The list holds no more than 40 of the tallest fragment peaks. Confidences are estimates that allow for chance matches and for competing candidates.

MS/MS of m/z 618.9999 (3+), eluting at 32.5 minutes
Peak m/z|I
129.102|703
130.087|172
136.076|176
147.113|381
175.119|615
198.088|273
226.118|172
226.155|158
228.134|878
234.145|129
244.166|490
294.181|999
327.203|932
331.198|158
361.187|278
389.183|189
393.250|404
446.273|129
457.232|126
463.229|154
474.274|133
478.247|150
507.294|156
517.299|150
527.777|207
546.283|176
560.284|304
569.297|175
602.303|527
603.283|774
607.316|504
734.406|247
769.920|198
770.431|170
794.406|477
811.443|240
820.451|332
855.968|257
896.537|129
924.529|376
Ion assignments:
147.113 y1
244.166 y2
331.198 y3
794.406 y7
734.406 y13^2
769.920 y14^2
820.451 y15^2
855.968 y16^2
811.443 b9
924.529 b10
129.102 y1-H2O
130.087 y1-NH3
226.155 y2-H2O
457.232 y8-H2O^2
198.088 b3-H2O
896.537 a10
Candidate: GSATAPR[Methyl]GVLHTFSQSPK (very likely, 85%)
Elemental formula: C81H131N25O25 | Precursor mass error: +1.7 ppm | Matched intensity: 36% | Bonds covered: 10 of 17 | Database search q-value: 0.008 | Protein: Transcriptional repressor p66 alpha (Gatad2a, Q8CHY6) | Location: 530-547 | Species: Mus musculus | Precursor neutral mass: 1853.978 Da | Order taken from the database: G1-S2, P6-V9, T12-Q15

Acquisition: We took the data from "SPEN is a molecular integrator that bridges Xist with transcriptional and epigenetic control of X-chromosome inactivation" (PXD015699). Organism of origin: Mus musculus. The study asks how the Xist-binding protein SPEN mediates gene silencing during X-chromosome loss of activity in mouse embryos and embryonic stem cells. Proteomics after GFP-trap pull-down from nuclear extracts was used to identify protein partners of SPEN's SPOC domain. Recorded for this sample: material: nuclear extract; extract: GFP-trap immunoprecipitate. The digestion used trypsin. Instrument and fragmentation method: Q Exactive HF-X, HCD.